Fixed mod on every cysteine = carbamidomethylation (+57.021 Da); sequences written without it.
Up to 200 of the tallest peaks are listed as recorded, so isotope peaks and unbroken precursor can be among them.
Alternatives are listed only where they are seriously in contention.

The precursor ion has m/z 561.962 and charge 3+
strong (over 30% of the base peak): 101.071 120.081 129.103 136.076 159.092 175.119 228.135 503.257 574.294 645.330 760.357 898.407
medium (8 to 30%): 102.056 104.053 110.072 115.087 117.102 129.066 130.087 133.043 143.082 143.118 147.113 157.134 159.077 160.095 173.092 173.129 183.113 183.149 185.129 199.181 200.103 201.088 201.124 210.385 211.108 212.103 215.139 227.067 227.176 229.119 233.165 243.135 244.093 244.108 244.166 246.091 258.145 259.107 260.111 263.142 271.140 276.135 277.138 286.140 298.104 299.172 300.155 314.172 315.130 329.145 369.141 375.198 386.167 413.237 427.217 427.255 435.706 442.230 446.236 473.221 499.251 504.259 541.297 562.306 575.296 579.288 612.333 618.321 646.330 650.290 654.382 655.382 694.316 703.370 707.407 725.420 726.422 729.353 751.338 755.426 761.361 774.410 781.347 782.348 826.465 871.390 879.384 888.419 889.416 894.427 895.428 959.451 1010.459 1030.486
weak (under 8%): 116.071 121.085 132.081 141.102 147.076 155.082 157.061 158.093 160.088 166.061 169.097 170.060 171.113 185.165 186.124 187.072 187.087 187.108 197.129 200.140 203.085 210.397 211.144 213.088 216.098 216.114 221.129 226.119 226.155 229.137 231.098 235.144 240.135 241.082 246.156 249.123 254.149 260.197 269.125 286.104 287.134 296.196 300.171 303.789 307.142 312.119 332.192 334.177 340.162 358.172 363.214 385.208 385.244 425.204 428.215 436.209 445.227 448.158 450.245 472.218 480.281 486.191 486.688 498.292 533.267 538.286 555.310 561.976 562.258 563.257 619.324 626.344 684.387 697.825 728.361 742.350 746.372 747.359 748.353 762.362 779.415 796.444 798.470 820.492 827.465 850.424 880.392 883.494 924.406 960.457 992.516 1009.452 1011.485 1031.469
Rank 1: VQAELLAAQDAAGAAER
Confidence in the match: confident, 99%
Modifications: none
Molecular formula: C70H118N22O26
Calculated mass: 1682.8588 Da
Bond coverage: 14 of 16
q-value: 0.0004
Protein: Myosin heavy chain, striated muscle-like isoform X1 (LOC116299520, A0A6P8IE54)
Protein positions: 1755-1771
Measured neutral mass: 1682.864 Da
Order taken from the database: V1-Q2, A15-E16
Peak identities: 503.26 -> y5, 574.29 -> y6, 760.36 -> y8, 645.33 -> y7, 175.12 -> y1, 228.14 -> b2, 101.07 -> Imm-Q, 200.10 -> internal-AAG, 654.38 -> b6, 315.13 -> internal-AQD, 761.36 -> y8 M+1, 504.26 -> y5 M+1, 314.17 -> internal-AEL, 541.30 -> b5, 725.42 -> b7, 575.30 -> y6 M+1, 888.42 -> y9, 646.33 -> y7 M+1, 375.20 -> y3, 329.15 -> internal-QAE, 871.39 -> y9-NH3, 102.06 -> Imm-E, 959.45 -> y10, 446.24 -> y4, 435.71 -> y9-H2O^2+, 386.17 -> internal-AAQD, 299.17 -> b3, 211.11 -> b2-NH3, 655.38 -> b6 M+1, 271.14 -> internal-AAQ, 427.26 -> internal-AELL, 442.23 -> internal-QAEL, 889.42 -> y9 M+1, 726.42 -> b7 M+1, 1030.49 -> y11, 707.41 -> b7-H2O, 158.09 -> y1-NH3, 960.46 -> y10 M+1, 762.36 -> y8 M+2, 428.22 -> b4, 200.14 -> a2, 358.17 -> y3-NH3, 287.13 -> y2-NH3, 436.21 -> y9-H2O^2+ M+1, 742.35 -> y8-H2O, 229.14 -> b2 M+1

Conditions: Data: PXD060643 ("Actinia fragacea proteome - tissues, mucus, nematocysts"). The sample comes from Actinia fragacea. Conditions of this sample: extract: SDT buffer protein extract, trypsin digest. Proteolytic enzyme: trypsin. Mass spectrometer: Q Exactive HF. Fragmentation method: HCD.